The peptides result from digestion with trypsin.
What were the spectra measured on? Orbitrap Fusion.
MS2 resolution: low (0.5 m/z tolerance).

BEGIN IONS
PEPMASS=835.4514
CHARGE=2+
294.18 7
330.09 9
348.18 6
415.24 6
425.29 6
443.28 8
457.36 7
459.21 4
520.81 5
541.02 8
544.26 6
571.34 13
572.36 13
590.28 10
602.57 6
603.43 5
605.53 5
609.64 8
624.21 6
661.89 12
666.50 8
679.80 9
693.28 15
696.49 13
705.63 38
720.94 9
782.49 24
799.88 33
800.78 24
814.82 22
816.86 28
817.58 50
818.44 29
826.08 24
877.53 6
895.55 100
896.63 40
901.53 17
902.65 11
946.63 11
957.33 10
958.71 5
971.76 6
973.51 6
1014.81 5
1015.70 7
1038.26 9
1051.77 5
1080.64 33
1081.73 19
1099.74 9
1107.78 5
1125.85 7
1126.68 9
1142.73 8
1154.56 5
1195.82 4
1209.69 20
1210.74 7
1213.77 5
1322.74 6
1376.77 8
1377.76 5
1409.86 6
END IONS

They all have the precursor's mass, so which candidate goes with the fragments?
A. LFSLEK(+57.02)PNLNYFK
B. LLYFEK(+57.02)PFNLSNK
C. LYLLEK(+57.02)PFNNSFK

Best fit: A

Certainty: probable, 90%
Assignments:
- 294.18: y2
- 457.36: y3
- 571.34: y4
- 895.55: y7
- 1080.64: y8
- 541.02: y8^2+
- 1209.69: y9
- 605.53: y9^2+
- 1322.74: y10
- 661.89: y10^2+
- 1409.86: y11
- 705.63: y11^2+
- 348.18: b3
- 590.28: b5
- 1099.74: b9
- 1213.77: b10
- 1376.77: b11
- 666.50: y5-H2O
- 877.53: y7-H2O
- 696.49: y11-H2O^2+
- 330.09: b3-H2O
- 443.28: b4-H2O
- 572.36: b5-H2O
- 1195.82: b10-H2O
- 896.63: y7 13C
- 1081.73: y8 13C
- 1210.74: y9 13C
- 1377.76: b11 13C